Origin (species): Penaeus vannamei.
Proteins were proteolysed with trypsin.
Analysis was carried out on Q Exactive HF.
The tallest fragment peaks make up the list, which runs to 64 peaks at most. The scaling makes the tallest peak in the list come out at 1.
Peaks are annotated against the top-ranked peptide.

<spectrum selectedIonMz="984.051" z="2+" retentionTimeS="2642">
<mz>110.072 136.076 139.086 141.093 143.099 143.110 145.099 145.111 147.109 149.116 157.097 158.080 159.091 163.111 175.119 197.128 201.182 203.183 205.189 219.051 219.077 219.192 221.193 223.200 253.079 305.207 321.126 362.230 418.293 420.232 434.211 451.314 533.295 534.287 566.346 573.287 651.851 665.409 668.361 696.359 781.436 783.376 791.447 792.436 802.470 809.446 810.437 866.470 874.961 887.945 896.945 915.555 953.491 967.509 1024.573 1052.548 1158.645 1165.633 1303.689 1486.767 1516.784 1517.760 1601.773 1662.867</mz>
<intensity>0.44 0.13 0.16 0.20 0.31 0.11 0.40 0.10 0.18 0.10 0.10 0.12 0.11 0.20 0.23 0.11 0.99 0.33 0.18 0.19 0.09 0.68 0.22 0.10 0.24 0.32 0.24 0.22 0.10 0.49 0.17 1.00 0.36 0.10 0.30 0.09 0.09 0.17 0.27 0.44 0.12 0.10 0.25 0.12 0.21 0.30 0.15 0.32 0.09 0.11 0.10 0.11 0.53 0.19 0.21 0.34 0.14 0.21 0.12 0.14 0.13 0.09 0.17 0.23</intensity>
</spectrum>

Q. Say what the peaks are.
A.
451.314	y1
566.346	y2
665.409	y3
802.470	y4
915.555	y5
1158.645	y7
362.230	b1
533.295	b3
696.359	b4
809.446	b5
866.470	b6
1052.548	b7
1165.633	b8
651.851	b9(2+)
1516.784	b11
791.447	b5-18
668.361	a4
110.072	H immonium
136.076	Y immonium
159.091	W immonium

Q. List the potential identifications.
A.
#1 [iTRAQ8plex]-GGNYIGWLHVDK[iTRAQ8plex] (99%)

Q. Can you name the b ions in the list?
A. b1, b3, b4, b5, b6, b7, b8, b9 and b11.

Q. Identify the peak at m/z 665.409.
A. m/z 665.409 corresponds to y3, i.e. the last 3 residues (VDK), charge 1+.

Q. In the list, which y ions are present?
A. y1, y2, y3, y4, y5 and y7.